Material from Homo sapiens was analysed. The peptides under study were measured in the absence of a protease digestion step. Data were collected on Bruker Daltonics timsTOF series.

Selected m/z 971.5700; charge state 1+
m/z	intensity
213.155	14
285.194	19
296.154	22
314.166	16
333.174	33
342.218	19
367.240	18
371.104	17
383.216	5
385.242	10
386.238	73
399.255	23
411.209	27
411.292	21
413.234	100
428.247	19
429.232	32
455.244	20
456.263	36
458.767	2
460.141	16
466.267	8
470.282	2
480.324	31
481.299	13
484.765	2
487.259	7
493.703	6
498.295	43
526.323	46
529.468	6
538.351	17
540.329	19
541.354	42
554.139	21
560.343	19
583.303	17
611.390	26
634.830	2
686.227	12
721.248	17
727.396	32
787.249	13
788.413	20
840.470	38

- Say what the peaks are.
  333.174  y3 +NSL
314.166  b3 +IEA
413.234  b4 +V
526.323  b5 +L
840.470  b8 +LNS
428.247  y4-H2O
429.232  y4-NH3
385.242  a4

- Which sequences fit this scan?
  * IEAVLLNSL 0.98